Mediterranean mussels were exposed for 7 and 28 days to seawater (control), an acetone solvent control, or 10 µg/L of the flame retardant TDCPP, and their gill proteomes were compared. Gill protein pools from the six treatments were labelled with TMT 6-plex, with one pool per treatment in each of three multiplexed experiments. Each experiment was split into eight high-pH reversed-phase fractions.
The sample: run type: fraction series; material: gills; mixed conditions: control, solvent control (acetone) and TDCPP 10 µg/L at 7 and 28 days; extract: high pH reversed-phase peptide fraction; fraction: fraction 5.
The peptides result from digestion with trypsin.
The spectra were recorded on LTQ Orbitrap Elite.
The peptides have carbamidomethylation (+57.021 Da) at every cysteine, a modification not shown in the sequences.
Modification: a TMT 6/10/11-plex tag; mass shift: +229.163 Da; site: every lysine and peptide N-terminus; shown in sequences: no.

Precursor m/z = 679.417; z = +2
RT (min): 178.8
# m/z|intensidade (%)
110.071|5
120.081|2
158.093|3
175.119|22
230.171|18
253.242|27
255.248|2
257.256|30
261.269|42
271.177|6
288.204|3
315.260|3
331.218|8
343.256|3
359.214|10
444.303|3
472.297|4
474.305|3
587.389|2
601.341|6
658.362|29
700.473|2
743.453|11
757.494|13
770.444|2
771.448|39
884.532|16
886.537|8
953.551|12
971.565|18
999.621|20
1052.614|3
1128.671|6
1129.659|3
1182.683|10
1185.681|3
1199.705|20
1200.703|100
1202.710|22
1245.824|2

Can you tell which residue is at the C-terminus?
That is arginine (R).

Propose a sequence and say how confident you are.
ELEGLISVLR [0.99]

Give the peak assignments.
158.093 = y1-NH3, 175.119 = y1, 230.171 = tag ion, 271.177 = y2-NH3, 288.204 = y2, 331.218 = a1, 359.214 = b1, 444.303 = a2, 472.297 = b2, 474.305 = y4, 587.389 = y5, 601.341 = b3, 658.362 = b4, 700.473 = y6, 743.453 = a5, 757.494 = y7, 771.448 = b5, 884.532 = b6, 886.537 = y8, 953.551 = b7-H2O, 971.565 = b7, 999.621 = y9, 1052.614 = b8-H2O

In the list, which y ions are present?
y1, y2, y4, y5, y6, y7, y8 and y9.